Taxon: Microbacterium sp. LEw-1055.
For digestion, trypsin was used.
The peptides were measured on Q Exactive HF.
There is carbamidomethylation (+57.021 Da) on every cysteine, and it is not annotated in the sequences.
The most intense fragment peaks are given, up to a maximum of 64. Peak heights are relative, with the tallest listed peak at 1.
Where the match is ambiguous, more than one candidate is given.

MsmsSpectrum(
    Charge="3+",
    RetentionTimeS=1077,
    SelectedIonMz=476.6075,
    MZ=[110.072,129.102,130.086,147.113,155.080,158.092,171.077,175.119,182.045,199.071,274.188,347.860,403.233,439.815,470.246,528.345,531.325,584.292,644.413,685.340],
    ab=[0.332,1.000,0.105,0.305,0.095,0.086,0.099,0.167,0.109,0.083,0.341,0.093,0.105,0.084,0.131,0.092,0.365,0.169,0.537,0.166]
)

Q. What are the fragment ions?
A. y1 (175.119); y2 (274.188); y3 (403.233); y4 (531.325); y5 (644.413); b4 (470.246); b5 (584.292); b6 (685.340); y1-NH3 (158.092)

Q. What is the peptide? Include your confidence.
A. {"RNQANTVLKEVR": "99%"}

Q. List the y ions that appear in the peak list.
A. y1, y2, y3, y4 and y5.

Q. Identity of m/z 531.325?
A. Identity of m/z 531.325: y4 - the last 4 residues (KEVR), charge 1+.

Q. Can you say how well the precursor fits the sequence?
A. The computed m/z is 476.6074; the error is therefore +0.1 ppm.